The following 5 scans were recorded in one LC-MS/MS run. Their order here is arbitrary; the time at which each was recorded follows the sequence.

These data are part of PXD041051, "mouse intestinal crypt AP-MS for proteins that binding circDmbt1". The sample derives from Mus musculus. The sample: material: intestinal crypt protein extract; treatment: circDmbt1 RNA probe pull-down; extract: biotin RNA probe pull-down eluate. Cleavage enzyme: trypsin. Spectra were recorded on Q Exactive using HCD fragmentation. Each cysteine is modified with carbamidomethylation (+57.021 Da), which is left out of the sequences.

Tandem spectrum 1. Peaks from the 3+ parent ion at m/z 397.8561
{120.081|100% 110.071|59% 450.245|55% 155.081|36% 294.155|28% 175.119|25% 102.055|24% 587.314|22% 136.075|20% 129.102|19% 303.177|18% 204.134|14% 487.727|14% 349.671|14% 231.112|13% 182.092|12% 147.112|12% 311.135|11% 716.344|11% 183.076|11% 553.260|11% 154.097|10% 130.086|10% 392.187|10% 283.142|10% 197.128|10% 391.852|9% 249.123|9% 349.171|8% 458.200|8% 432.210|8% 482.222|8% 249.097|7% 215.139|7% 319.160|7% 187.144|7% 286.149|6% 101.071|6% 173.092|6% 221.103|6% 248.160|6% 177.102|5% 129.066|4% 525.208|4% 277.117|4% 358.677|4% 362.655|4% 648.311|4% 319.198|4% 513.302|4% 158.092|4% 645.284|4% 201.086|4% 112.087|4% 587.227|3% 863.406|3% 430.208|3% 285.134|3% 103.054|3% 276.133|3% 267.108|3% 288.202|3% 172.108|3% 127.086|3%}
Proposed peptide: QAEFEHFQR - high
Interpreted peaks:
101.071	a1
102.055	immonium E
110.071	immonium H
112.087	immonium R-NH3
120.081	immonium F
158.092	y1-NH3
172.108	a2
173.092	internal-AE-CO
175.119	y1
182.092	b2-H2O
183.076	b2-NH3
201.086	internal-AE
249.097	internal-EH-H2O
249.123	internal-EF-CO
267.108	internal-EH
276.133	internal-FQ
277.117	internal-EF
285.134	internal-HF
286.149	y2-NH3
294.155	y4²⁺
303.177	y2
311.135	b3-H2O
349.671	y5-H2O²⁺
358.677	y5²⁺
362.655	b6-H2O²⁺
391.852	p-H2O³⁺
392.187	p-H2O³⁺+i
432.210	y6²⁺
450.245	y3
458.200	b4-H2O
487.727	y7-H2O²⁺
716.344	y5
863.406	y6
Retention time: 26.9 min

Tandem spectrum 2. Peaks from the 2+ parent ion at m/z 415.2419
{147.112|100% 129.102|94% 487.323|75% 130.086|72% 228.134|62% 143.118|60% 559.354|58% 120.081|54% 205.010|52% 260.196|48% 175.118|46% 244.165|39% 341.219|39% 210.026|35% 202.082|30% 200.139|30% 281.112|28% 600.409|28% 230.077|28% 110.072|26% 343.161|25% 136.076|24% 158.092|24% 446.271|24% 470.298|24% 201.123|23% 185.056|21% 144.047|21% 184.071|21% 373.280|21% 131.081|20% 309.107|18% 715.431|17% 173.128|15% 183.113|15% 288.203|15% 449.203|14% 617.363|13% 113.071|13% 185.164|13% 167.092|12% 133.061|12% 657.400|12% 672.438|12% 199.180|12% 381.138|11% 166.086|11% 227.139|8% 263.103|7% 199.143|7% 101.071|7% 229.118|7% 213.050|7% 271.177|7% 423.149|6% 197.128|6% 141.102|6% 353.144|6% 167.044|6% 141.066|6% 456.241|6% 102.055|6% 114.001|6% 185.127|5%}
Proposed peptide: NDINLLK - high
Interpreted peaks:
129.102	y1-H2O
130.086	y1-NH3
147.112	y1
202.082	a2
213.050	b2-NH3
230.077	b2
244.165	y4²⁺
260.196	y2
341.219	internal-INL
343.161	b3
373.280	y3
456.241	internal-DINL
470.298	y4-NH3
487.323	y4
600.409	y5
715.431	y6
Retention time: 36.9 min

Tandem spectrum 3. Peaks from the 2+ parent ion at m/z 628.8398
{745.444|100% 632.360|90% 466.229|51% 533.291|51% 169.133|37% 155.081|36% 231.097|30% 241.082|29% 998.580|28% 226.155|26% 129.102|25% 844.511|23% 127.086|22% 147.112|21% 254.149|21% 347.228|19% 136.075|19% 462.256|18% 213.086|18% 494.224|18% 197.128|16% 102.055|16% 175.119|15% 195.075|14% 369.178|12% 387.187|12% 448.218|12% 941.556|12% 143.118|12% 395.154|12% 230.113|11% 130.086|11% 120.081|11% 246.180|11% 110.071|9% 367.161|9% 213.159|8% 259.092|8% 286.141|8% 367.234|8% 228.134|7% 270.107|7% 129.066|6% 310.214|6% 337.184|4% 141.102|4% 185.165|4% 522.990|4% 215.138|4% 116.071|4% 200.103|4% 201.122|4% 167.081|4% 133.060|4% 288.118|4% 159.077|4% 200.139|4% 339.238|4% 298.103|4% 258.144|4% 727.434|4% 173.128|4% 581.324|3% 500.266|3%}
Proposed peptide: EEGPVLVADTVK - high
Interpreted peaks:
102.055	a1
127.086	internal-GP-CO
129.102	y1-H2O
130.086	y1-NH3
147.112	y1
155.081	internal-GP
169.133	internal-PV-CO
173.128	internal-TV-CO
185.165	internal-VL-CO
197.128	internal-PV
201.122	internal-TV
213.159	internal-VL
231.097	a2
241.082	b2-H2O
246.180	y2
254.149	internal-GPV
259.092	b2
286.141	internal-VAD
288.118	a3
298.103	b3-H2O
310.214	internal-PVL
347.228	y3
367.234	internal-GPVL
387.187	internal-VADT
395.154	b4-H2O
462.256	y4
494.224	b5-H2O
533.291	y5
632.360	y6
727.434	y7-H2O
745.444	y7
844.511	y8
941.556	y9
998.580	y10
Retention time: 40.9 min

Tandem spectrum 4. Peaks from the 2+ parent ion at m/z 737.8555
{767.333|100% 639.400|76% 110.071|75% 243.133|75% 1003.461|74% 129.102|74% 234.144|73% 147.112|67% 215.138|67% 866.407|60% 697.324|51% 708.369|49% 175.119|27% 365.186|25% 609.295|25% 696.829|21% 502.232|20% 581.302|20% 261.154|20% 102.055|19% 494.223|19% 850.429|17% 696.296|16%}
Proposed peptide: IETQHVAAMEMSK - high
Interpreted peaks:
102.055	immonium E
110.071	immonium H
129.102	y1-H2O
147.112	y1
215.138	a2
234.144	y2
243.133	b2
365.186	y3
494.223	y4
502.232	y9²⁺
581.302	a5
609.295	b5
696.296	y6
708.369	b6
767.333	y7
850.429	b8
866.407	y8
1003.461	y9
Retention time: 28.0 min

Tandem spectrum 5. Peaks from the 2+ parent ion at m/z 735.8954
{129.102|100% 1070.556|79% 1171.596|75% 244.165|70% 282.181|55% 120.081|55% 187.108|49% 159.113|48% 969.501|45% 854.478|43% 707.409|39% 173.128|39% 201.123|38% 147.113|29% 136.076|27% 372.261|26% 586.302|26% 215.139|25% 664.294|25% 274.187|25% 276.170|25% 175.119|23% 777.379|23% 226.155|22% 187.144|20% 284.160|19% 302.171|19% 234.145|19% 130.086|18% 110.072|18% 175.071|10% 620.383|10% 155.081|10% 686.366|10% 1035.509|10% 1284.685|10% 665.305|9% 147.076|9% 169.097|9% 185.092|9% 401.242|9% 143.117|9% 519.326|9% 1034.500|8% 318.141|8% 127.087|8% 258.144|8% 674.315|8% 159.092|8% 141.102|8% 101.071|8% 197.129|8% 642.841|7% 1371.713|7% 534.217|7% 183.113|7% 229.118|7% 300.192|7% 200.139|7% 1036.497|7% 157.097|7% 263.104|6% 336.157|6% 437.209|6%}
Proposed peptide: VSLTTDFSTFKPK - high
Interpreted peaks:
120.081	immonium F
129.102	y1-H2O
130.086	y1-NH3
147.113	y1
159.113	a2
169.097	b2-H2O
173.128	internal-SL-CO
183.113	internal-SL-H2O
187.108	b2
187.144	internal-LT-CO
197.129	internal-LT-H2O
201.123	internal-SL
215.139	internal-LT
226.155	y2-H2O
244.165	y2
263.104	internal-DF
276.170	internal-FK
282.181	b3-H2O
284.160	internal-SLT-H2O
300.192	b3
302.171	internal-SLT
336.157	internal-FST
372.261	y3
401.242	b4
519.326	y4
586.302	y10²⁺
620.383	y5
642.841	y11²⁺
686.366	y12²⁺
707.409	y6
854.478	y7
969.501	y8
1070.556	y9
1171.596	y10
1284.685	y11
1371.713	y12
Retention time: 48.7 min